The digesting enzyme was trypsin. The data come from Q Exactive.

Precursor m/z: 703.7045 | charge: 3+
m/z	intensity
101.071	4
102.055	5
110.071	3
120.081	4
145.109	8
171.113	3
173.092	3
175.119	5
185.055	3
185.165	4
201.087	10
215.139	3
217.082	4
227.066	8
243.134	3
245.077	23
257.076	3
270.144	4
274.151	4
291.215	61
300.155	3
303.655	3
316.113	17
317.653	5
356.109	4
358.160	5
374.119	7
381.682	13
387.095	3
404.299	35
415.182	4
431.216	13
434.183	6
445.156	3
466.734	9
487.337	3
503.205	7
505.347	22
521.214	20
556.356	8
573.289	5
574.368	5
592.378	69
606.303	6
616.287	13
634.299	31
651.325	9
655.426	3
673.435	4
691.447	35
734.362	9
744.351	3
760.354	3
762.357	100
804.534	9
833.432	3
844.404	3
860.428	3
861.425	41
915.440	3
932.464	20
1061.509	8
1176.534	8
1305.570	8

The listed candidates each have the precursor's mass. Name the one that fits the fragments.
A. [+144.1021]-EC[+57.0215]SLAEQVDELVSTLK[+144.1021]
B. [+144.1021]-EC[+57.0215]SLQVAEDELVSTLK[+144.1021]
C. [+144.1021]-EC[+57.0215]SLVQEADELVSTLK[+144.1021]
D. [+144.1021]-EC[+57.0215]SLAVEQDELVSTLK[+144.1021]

Final answer: B, [+144.1021]-EC[+57.0215]SLQVAEDELVSTLK[+144.1021]. Count of matched b and y ions: 13 for A, 16 for B, 14 for C and 13 for D.

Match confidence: 99%
Peak labels:
b5	762.357
y4	592.378
y1	291.215
b6	861.425
y2	404.299
y5	691.447
b4	634.299
int(ED)	245.077
y3	505.347
b7	932.464
b3	521.214
int(AED)	316.113
b4-H2O	616.287
int(AE)	201.087
y6	804.534
a5	734.362
cleaved tag	145.109
b9	1176.534
b10	1305.570
int(ED-H2O)	227.066
b8	1061.509
int(EDE)	374.119
b3-H2O	503.205
a4	606.303
b2	434.183
imm E	102.055
y4-H2O	574.368
int(DEL)	358.160
int(VAED)	415.182
imm Q	101.071
int(ED-CO)	217.082
b1	274.151
int(EDE-H2O)	356.109
y5-H2O	673.435
int(VAE)	300.155
int(EL)	243.134
int(AE-CO)	173.092
int(AEDE)	445.156
b6-NH3	844.404
b7-NH3	915.440
b5-H2O	744.351
int(VA)	171.113
a6	833.432
y3-H2O	487.337
int(TL)	215.139